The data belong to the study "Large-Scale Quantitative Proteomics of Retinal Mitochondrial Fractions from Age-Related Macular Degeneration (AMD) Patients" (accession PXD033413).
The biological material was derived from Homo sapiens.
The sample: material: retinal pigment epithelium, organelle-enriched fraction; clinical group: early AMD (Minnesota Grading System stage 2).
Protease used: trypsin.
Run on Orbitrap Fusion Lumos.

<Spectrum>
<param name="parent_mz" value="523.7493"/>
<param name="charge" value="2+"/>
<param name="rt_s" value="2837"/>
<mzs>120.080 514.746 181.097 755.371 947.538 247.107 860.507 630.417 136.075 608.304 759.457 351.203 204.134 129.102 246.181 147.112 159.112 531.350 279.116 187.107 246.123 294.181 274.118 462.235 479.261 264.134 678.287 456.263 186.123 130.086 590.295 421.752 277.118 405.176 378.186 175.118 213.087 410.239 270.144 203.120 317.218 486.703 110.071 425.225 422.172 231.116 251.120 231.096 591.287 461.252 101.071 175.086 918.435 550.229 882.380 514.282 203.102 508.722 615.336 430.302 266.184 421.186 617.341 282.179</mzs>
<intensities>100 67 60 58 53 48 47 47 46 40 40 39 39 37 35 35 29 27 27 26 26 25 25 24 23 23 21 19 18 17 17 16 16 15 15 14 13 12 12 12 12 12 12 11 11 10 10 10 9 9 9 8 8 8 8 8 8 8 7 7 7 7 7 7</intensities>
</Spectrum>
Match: QYFEQFGK
Estimated confidence: confident, 99%
Monoisotopic mass: 1045.4869 Da | Precursor error: -2.7 ppm | Explained intensity: 52% | Order not shown by the fragments: none
Fragment matches: 101.071 = a1+, 120.080 = imm(F), 129.102 = y1-H2O+, 130.086 = y1-NH3+, 136.075 = imm(Y), 147.112 = y1+, 186.123 = y2-H2O+, 187.107 = y2-NH3+, 204.134 = y2+, 264.134 = a2+, 274.118 = b2-H2O+, 277.118 = int. FE, 351.203 = y3+, 378.186 = y6++, 405.176 = int. FEQ, 421.186 = b3-H2O+, 422.172 = b3-NH3+, 461.252 = y4-H2O+, 462.235 = y4-NH3+, 479.261 = y4+, 514.746 = prec-H2O++, 550.229 = b4-H2O+, 590.295 = y5-H2O+, 608.304 = y5+, 678.287 = b5-H2O+, 755.371 = y6+, 882.380 = b7-H2O+, 918.435 = y7+
Probably co-isolated: VSTEVTLAVK, charge 2, m/z 523.81; its peaks: 246.181 = y2+, 317.218 = y3+, 430.302 = y4+, 531.350 = y5+, 630.417 = y6+, 759.457 = y7+, 860.507 = y8+, 947.538 = y9+